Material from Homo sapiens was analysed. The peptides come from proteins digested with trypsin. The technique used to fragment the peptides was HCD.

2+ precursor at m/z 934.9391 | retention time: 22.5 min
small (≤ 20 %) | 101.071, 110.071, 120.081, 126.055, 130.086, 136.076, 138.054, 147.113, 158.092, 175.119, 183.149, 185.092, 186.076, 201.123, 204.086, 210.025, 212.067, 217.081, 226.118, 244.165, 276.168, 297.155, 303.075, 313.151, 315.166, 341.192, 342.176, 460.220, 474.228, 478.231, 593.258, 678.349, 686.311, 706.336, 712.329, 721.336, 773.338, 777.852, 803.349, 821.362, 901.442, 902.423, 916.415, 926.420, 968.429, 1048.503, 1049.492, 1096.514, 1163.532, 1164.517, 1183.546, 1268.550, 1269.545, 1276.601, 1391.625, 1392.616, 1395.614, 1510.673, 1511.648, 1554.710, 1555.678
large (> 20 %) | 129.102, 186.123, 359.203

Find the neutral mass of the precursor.
From (m/z − 1.00728) × 2 we get 1867.864 Da.

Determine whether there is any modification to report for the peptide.
Yes. What should be reported: acetylation on the N-terminus.

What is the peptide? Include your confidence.
[Acetyl]-SGKYDLDFKSPDDPSR (confidence 99%)

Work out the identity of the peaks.
120.081 imm. F | 136.076 imm. Y | 158.092 y1-NH3+ | 175.119 y1+ | 185.092 internal SP | 186.123 internal GK | 276.168 internal FK | 297.155 b3-H2O+ | 315.166 b3+ | 341.192 y3-H2O+ | 342.176 y3-NH3+ | 359.203 y3+ | 460.220 b4-H2O+ | 474.228 y4+ | 478.231 b4+ | 593.258 b5+ | 678.349 a6+ | 686.311 y6+ | 706.336 b6+ | 773.338 y7+ | 777.852 y13++ | 803.349 b7-H2O+ | 821.362 b7+ | 901.442 y8+ | 926.420 prec-NH3++ | 968.429 b8+ | 1048.503 y9+ | 1096.514 b9+ | 1163.532 y10+ | 1183.546 b10+ | 1276.601 y11+ | 1391.625 y12+ | 1510.673 b13+ | 1554.710 y13+

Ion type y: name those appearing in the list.
y1, y3, y4, y6, y7, y8, y9, y10, y11, y12 and y13.

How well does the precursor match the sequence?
+2.6 ppm, based on a calculated m/z of 934.9367.